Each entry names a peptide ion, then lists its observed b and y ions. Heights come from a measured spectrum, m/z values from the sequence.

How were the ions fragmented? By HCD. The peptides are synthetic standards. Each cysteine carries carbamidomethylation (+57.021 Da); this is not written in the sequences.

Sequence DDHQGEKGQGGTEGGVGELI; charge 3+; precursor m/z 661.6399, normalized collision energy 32
132.102 : 52 y(1)
245.186 : 71 y(2)
368.120 : 22 b(3)
496.179 : 22 b(4)
526.723 : 3 b(10)(2+)
553.200 : 8 b(5)
605.758 : 3 b(12)(2+)
670.279 : 15 b(13)(2+)
682.243 : 23 b(6)
698.790 : 15 b(14)(2+)
727.301 : 92 b(15)(2+)
776.835 : 47 b(16)(2+)
805.346 : 58 b(17)(2+)
810.338 : 6 b(7)
867.359 : 4 b(8)
869.867 : 100 b(18)(2+)
926.409 : 8 b(19)(2+)
995.418 : 5 b(9)
1052.439 : 3 b(10)
1109.461 : 3 b(11)
1339.551 : 4 b(13)

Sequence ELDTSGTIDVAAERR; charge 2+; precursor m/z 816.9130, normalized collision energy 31
175.119 : 16 y(1)
243.134 : 3 b(2)
331.220 : 18 y(2)
358.161 : 3 b(3)
408.720 : 2 y(7)(2+)
459.209 : 3 b(4)
465.262 : 2 y(8)(2+)
515.786 : 3 y(9)(2+)
531.300 : 1 y(4)
544.296 : 4 y(10)(2+)
546.241 : 2 b(5)
587.812 : 4 y(11)(2+)
602.337 : 4 y(5)
638.336 : 100 y(12)(2+)
695.850 : 13 y(13)(2+)
701.405 : 42 y(6)
704.310 : 3 b(7)
752.392 : 18 y(14)(2+)
816.432 : 30 y(7)
929.516 : 2 y(8)
932.421 : 6 b(9)
1087.585 : 3 y(10)
1174.617 : 2 y(11)
1458.707 : 3 b(14)

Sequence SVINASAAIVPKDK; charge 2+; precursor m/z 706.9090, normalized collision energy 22
147.113 : 3 y(1)
187.108 : 13 b(2)
262.140 : 2 y(2)
300.192 : 13 b(3)
414.235 : 10 b(4)
485.272 : 23 b(5)
487.287 : 100 y(4)
557.317 : 21 y(11)(2+)
572.304 : 8 b(6)
586.356 : 28 y(5)
613.859 : 89 y(12)(2+)
643.341 : 4 b(7)
699.440 : 16 y(6)
714.378 : 16 b(8)
770.477 : 27 y(7)
827.462 : 22 b(9)
841.514 : 24 y(8)
926.531 : 32 b(10)
928.546 : 51 y(9)
999.583 : 18 y(10)
1113.626 : 37 y(11)
1226.710 : 10 y(12)
1266.705 : 3 b(13)

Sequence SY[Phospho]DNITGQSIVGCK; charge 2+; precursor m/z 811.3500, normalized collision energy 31
147.113 : 10 y(1)
307.143 : 4 y(2)
331.069 : 30 b(2)
364.165 : 47 y(3)
446.096 : 27 b(3)
463.233 : 31 y(4)
560.139 : 37 b(4)
576.317 : 7 y(5)
663.349 : 20 y(6)
673.223 : 19 b(5)
791.408 : 3 y(7)
848.429 : 45 y(8)
949.477 : 100 y(9)
1062.561 : 15 y(10)
1176.604 : 4 y(11)
1291.631 : 10 y(12)

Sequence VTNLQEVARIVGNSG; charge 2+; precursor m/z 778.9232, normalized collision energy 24
163.071 : 11 y(2)
201.123 : 10 b(2)
277.114 : 11 y(3)
315.166 : 28 b(3)
334.136 : 33 y(4)
428.250 : 23 b(4)
433.204 : 33 y(5)
506.283 : 32 b(9)(2+)
546.288 : 8 y(6)
556.309 : 19 b(5)
562.825 : 18 b(10)(2+)
612.359 : 17 b(11)(2+)
685.352 : 15 b(6)
697.891 : 16 b(13)(2+)
702.389 : 19 y(7)
741.407 : 32 b(14)(2+)
773.426 : 26 y(8)
784.420 : 7 b(7)
855.457 : 9 b(8)
872.495 : 26 y(9)
1001.537 : 42 y(10)
1011.558 : 15 b(9)
1124.642 : 41 b(10)
1129.596 : 54 y(11)
1223.711 : 100 b(11)
1242.680 : 11 y(12)
1280.732 : 18 b(12)
1356.723 : 9 y(13)

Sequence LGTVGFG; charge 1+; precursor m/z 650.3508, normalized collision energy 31
171.113 : 11 b(2)
223.108 : 36 y(2)
272.160 : 100 b(3)
280.129 : 28 y(3)
371.229 : 10 b(4)
379.198 : 22 y(4)
428.250 : 11 b(5)
480.245 : 7 y(5)

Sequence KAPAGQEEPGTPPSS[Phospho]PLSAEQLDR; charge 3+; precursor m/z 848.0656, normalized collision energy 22
175.119 : 1 y(1)
200.139 : 1 b(2)
403.230 : 1 y(3)
514.772 : 6 y(9)(2+)
531.289 : 1 y(4)
533.762 : 4 b(11)(2+)
582.288 : 3 b(12)(2+)
630.815 : 2 b(13)(2+)
660.331 : 2 y(5)
682.352 : 2 b(7)
731.368 : 3 y(6)
738.840 : 100 y(13)(2+)
757.830 : 1 b(15)(2+)
789.364 : 2 y(14)(2+)
811.394 : 11 b(8)
818.400 : 6 y(7)
862.898 : 2 b(17)(2+)
866.401 : 12 y(16)(2+)
930.922 : 1 y(17)(2+)
965.469 : 2 b(10)
1028.537 : 7 y(9)
1066.516 : 49 b(11)
1087.984 : 1 y(20)(2+)
1172.029 : 2 y(22)(2+)
1195.535 : 1 y(10)
1379.620 : 2 y(12)
1476.673 : 2 y(13)

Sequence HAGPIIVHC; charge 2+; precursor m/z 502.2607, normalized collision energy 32
179.048 : 19 y(1)
209.103 : 100 b(2)
266.125 : 9 b(3)
316.107 : 88 y(2)
413.240 : 18 b(8)(2+)
415.176 : 28 y(3)
476.262 : 13 b(5)
528.260 : 8 y(4)
589.346 : 26 b(6)
688.414 : 76 b(7)
795.418 : 38 y(7)
866.455 : 29 y(8)

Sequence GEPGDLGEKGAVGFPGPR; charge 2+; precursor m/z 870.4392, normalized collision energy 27
426.246 : 4 y(4)
569.257 : 4 b(6)
630.336 : 4 y(6)
642.857 : 12 y(13)(2+)
777.407 : 100 y(16)(2+)
857.463 : 12 y(9)
985.558 : 4 y(10)
1171.622 : 4 y(12)

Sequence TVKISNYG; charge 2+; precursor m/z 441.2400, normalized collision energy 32
201.123 : 56 b(2)
239.103 : 84 y(2)
329.218 : 33 b(3)
440.178 : 8 y(4)
442.302 : 60 b(4)
529.334 : 25 b(5)
643.377 : 91 b(6)
681.357 : 100 y(6)
780.425 : 8 y(7)

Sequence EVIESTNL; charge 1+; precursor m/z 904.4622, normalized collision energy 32
229.118 : 100 b(2)
246.145 : 27 y(2)
342.202 : 44 b(3)
347.193 : 8 y(3)
434.225 : 6 y(4)
471.245 : 31 b(4)
558.277 : 4 b(5)
676.351 : 3 y(6)